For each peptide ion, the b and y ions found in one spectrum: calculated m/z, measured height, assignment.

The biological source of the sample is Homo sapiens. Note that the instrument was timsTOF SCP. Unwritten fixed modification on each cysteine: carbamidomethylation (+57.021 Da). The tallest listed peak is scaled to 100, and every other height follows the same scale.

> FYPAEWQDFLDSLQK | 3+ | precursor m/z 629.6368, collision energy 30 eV
1. mz[311.1390]=43 = b2
2. mz[352.2029]=91 = y6++
3. mz[388.2554]=44 = y3
4. mz[408.1918]=71 = b3
5. mz[475.2875]=24 = y4
6. mz[479.2289]=91 = b4
7. mz[547.2798]=83 = y9++
8. mz[590.3144]=100 = y5
9. mz[608.2715]=20 = b5
10. mz[703.3985]=51 = y6
11. mz[788.8857]=28 = y13++
12. mz[794.3508]=75 = b6
13. mz[850.4669]=8 = y7
14. mz[965.4938]=65 = y8
15. mz[1093.5524]=64 = y9

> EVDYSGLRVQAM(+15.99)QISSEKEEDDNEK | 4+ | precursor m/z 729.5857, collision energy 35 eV
1. mz[138.5813]=12 = y2++
2. mz[229.1183]=59 = b2
3. mz[344.1452]=61 = b3
4. mz[390.1983]=12 = y3
5. mz[460.7273]=97 = b8++
6. mz[503.7198]=51 = y8++
7. mz[505.2253]=57 = y4
8. mz[510.2614]=69 = b9++
9. mz[620.2522]=30 = y5
10. mz[655.2731]=46 = y11++
11. mz[747.3563]=56 = b13++
12. mz[775.8445]=100 = y13++
13. mz[878.3374]=6 = y7
14. mz[884.8807]=69 = y15++

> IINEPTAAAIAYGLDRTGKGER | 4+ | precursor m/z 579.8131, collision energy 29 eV
1. mz[341.2183]=58 = b3
2. mz[402.2278]=100 = y7++
3. mz[544.7940]=89 = y10++
4. mz[626.3256]=65 = y11++
5. mz[661.8442]=67 = y12++
6. mz[668.3614]=48 = b6
7. mz[718.3862]=85 = y13++
8. mz[739.3985]=56 = b7
9. mz[753.9048]=88 = y14++
10. mz[789.4233]=81 = y15++
11. mz[803.4482]=63 = y7
12. mz[810.4356]=44 = b8
13. mz[824.9419]=51 = y16++
14. mz[881.4727]=59 = b9
15. mz[923.9921]=15 = y18++
16. mz[1065.5939]=47 = b11

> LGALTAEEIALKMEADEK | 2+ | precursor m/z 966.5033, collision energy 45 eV
1. mz[355.2340]=57 = b4
2. mz[462.2195]=40 = y4
3. mz[527.3188]=80 = b6
4. mz[591.2620]=100 = y5
5. mz[656.3614]=59 = b7
6. mz[785.4040]=50 = b8
7. mz[850.3975]=45 = y7
8. mz[898.4880]=56 = b9
9. mz[963.4816]=47 = y8
10. mz[1034.5187]=83 = y9

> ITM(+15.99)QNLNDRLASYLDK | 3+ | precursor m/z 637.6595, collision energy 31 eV
1. mz[362.1744]=82 = b3
2. mz[375.2238]=15 = y3
3. mz[490.2330]=47 = b4
4. mz[538.2872]=48 = y4
5. mz[540.7878]=100 = y9++
6. mz[597.8093]=48 = y10++
7. mz[625.3192]=34 = y5
8. mz[654.3513]=63 = y11++
9. mz[696.3563]=28 = y6
10. mz[711.3728]=52 = y12++
11. mz[775.4021]=70 = y13++
12. mz[831.4029]=22 = b7
13. mz[848.9198]=67 = y14++
14. mz[882.9329]=76 = b15++
15. mz[899.4436]=49 = y15++
16. mz[965.5414]=6 = y8

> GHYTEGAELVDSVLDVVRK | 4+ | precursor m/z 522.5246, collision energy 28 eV
1. mz[303.2139]=35 = y2
2. mz[358.1510]=35 = b3
3. mz[358.6536]=32 = b7++
4. mz[402.2823]=37 = y3
5. mz[414.7687]=62 = y7++
6. mz[458.2847]=43 = y8++
7. mz[459.1987]=37 = b4
8. mz[501.3507]=37 = y4
9. mz[515.7982]=28 = y9++
10. mz[565.3324]=38 = y10++
11. mz[588.2413]=28 = b5
12. mz[616.3777]=78 = y5
13. mz[621.8745]=32 = y11++
14. mz[645.2627]=72 = b6
15. mz[716.2998]=26 = b7
16. mz[721.9143]=68 = y13++
17. mz[729.4617]=100 = y6
18. mz[828.5302]=30 = y7
19. mz[845.3424]=40 = b8
20. mz[915.5622]=43 = y8
21. mz[1030.5891]=21 = y9

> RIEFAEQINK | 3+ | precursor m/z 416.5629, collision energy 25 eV
1. mz[261.1557]=64 = y2
2. mz[270.1924]=71 = b2
3. mz[374.2398]=47 = y3
4. mz[399.2350]=90 = b3
5. mz[502.2984]=100 = y4
6. mz[546.2902]=49 = y9++
7. mz[546.3035]=57 = b4
8. mz[617.3406]=39 = b5
9. mz[631.3409]=62 = y5
10. mz[702.3781]=21 = y6
11. mz[746.3832]=51 = b6
12. mz[874.4418]=26 = b7

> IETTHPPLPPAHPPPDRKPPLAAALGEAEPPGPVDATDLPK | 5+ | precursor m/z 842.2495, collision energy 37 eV
1. mz[344.1816]=28 = b3
2. mz[357.2496]=15 = y3
3. mz[478.2584]=20 = y9++
4. mz[506.7691]=6 = y10++
5. mz[555.2955]=51 = y11++
6. mz[582.2882]=19 = b5
7. mz[603.8219]=100 = y12++
8. mz[644.3614]=11 = y6
9. mz[646.3433]=13 = b12++
10. mz[668.3432]=21 = y13++
11. mz[679.3409]=20 = b6
12. mz[694.8697]=24 = b13++
13. mz[759.3883]=16 = y7
14. mz[858.4567]=11 = y8
15. mz[955.5095]=19 = y9
16. mz[1012.5309]=11 = y10
17. mz[1109.5837]=16 = y11
18. mz[1154.6205]=13 = b11
19. mz[1206.6365]=9 = y12

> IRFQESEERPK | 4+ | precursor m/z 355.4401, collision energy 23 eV
1. mz[244.1656]=63 = y2
2. mz[329.6796]=100 = y5++
3. mz[373.1956]=48 = y6++
4. mz[400.2667]=81 = y3
5. mz[417.2609]=64 = b3
6. mz[529.3093]=84 = y4
7. mz[545.3195]=49 = b4
8. mz[658.3519]=33 = y5
9. mz[745.3839]=61 = y6
10. mz[874.4265]=14 = y7
11. mz[890.4366]=25 = b7

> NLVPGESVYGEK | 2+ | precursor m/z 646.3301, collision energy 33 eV
1. mz[228.1343]=12 = b2
2. mz[276.1554]=4 = y2
3. mz[327.2027]=33 = b3
4. mz[333.1768]=7 = y3
5. mz[424.2554]=2 = b4
6. mz[496.2402]=12 = y4
7. mz[595.3086]=3 = y5
8. mz[682.3406]=13 = y6
9. mz[811.3832]=5 = y7
10. mz[868.4047]=13 = y8
11. mz[965.4575]=100 = y9
12. mz[1064.5259]=9 = y10
13. mz[1177.6100]=3 = y11

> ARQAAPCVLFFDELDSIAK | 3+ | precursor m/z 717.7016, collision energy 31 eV
1. mz[356.2041]=88 = b3
2. mz[378.1845]=61 = b7++
3. mz[418.2660]=52 = y4
4. mz[427.7187]=58 = b8++
5. mz[484.2607]=90 = b9++
6. mz[498.2783]=43 = b5
7. mz[519.2611]=100 = y9++
8. mz[533.2930]=44 = y5
9. mz[557.7949]=80 = b10++
10. mz[592.7953]=40 = y10++
11. mz[631.3292]=85 = b11++
12. mz[646.3770]=46 = y6
13. mz[688.8427]=51 = b12++
14. mz[755.3617]=15 = b7
15. mz[775.4196]=16 = y7
16. mz[827.4133]=46 = y14++
17. mz[854.4301]=34 = b8
18. mz[890.4465]=52 = y8
19. mz[967.4775]=61 = b17++
20. mz[967.5142]=35 = b9
21. mz[1037.5150]=51 = y9
22. mz[1184.5834]=35 = y10
23. mz[1297.6675]=46 = y11